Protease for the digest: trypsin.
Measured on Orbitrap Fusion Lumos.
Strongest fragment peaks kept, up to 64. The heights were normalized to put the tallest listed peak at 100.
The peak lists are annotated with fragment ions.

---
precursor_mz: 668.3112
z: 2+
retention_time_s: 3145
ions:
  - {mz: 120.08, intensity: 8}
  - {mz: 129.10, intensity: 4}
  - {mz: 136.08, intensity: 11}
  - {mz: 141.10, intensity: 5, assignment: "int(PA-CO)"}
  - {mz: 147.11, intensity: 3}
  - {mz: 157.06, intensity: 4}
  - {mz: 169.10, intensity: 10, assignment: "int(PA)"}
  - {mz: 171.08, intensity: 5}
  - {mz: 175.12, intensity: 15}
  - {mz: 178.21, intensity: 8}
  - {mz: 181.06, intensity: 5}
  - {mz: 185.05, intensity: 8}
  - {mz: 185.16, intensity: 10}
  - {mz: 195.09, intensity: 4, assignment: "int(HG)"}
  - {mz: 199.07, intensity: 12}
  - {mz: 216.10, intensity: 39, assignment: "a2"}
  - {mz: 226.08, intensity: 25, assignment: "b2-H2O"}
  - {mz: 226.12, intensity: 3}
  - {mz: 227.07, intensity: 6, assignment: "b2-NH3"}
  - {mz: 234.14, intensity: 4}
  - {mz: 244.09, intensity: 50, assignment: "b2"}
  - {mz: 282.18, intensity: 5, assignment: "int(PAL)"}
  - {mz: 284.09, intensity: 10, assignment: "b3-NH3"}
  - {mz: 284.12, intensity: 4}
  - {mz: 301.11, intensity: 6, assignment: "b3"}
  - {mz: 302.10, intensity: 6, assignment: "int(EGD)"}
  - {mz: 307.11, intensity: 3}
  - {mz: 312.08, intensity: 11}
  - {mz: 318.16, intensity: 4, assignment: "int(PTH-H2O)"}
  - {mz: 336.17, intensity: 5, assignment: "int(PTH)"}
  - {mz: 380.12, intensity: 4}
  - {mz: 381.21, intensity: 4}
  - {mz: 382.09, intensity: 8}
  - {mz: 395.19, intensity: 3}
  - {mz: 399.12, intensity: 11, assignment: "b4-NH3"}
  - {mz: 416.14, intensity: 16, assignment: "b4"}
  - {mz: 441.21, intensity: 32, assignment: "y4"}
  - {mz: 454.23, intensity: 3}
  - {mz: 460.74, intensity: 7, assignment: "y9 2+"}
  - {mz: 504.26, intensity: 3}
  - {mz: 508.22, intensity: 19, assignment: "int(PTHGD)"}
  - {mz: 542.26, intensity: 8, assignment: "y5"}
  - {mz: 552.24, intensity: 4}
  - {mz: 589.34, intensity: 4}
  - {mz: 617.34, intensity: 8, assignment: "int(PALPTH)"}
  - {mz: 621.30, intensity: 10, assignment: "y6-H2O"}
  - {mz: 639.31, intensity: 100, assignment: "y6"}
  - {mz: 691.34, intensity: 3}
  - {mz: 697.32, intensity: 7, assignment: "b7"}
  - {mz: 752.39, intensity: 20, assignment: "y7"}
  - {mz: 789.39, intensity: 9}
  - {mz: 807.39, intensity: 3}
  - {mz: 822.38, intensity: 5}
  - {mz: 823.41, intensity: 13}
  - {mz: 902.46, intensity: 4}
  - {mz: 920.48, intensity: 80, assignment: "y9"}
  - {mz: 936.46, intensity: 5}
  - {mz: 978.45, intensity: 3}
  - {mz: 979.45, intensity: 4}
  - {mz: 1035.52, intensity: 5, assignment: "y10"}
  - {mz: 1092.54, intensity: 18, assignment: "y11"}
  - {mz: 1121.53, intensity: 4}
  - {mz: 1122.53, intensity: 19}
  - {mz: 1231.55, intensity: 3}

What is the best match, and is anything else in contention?
  NEGDPALPTHGDL, probability 0.99

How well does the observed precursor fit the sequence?
Taking 668.3124 as the calculated m/z, the error equals -1.8 ppm.